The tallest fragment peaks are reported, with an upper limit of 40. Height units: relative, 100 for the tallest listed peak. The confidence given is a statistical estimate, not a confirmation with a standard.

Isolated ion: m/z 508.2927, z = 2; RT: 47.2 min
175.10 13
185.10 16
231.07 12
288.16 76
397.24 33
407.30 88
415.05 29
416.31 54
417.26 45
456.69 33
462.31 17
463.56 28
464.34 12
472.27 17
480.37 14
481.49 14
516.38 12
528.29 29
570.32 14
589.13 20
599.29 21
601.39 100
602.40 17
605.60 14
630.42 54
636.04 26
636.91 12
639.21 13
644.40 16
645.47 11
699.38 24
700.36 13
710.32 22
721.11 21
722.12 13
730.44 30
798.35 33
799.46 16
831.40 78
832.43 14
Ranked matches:
#1 ALTEIAELR | 99%
PTMs: none; Elemental formula: C44H78N12O15; Monoisotopic mass: 1014.5710 Da; Mass error: -0.1 ppm; Explained intensity: 51%; Bond coverage: 7 of 8; Measured neutral mass: 1014.571 Da
Peak identities: 601.39: y5; 831.40: y7; 288.16: y2; 416.31: y7^2+; 417.26: y3; 397.24: b4-H2O; 730.44: y6; 528.29: b5; 415.05: b4; 710.32: b7-H2O; 599.29: b6; 602.40: y5 isotope; 185.10: b2; 832.43: y7 isotope; 175.10: y1

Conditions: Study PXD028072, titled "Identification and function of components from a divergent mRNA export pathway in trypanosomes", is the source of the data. In terms of species, the sample is from Trypanosoma cruzi Dm28c. Experimental condition: strain: Dm28c; genotype: wild type. Enzyme used for proteolysis: trypsin. Recorded on LTQ Orbitrap XL ETD. Low-resolution MS/MS; allow 0.5 m/z on fragment masses.